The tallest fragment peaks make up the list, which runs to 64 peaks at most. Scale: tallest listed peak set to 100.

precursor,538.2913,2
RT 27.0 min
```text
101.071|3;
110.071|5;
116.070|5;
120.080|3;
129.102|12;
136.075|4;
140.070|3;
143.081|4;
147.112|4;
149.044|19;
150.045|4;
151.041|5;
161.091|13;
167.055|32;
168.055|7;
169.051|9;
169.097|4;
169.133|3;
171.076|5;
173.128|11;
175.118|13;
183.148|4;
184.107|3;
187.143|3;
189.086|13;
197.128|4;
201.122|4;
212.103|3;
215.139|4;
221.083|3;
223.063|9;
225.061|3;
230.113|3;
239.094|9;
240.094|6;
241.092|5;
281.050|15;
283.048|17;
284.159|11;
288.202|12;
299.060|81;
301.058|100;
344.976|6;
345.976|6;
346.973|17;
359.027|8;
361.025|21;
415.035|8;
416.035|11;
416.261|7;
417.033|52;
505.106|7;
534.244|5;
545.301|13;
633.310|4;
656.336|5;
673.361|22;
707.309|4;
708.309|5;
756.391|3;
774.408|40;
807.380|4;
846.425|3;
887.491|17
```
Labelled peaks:
m/z 175.118: y1 +R
m/z 288.202: y2 +L
m/z 416.261: y3 +Q
m/z 545.301: y4 +E
m/z 673.361: y5 +Q
m/z 774.408: y6 +T
m/z 887.491: y7 +L
m/z 189.086: b2 +TS
m/z 656.336: y5-NH3
m/z 756.391: y6-H2O
m/z 171.076: b2-H2O
m/z 284.159: b3-H2O
m/z 161.091: a2
m/z 101.071: Q immonium
First choice: TSLTQEQLR
Conf.: secure
Modifications: none
Molecular formula: C44H78N14O17
Precursor mass error: +1.0 ppm
Cleavages seen: 7 of 8
Precursor neutral mass: 1074.568 Da

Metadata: The proteins underwent trypsin digestion. The mass spectrometer used for acquisition was Q Exactive HF-X.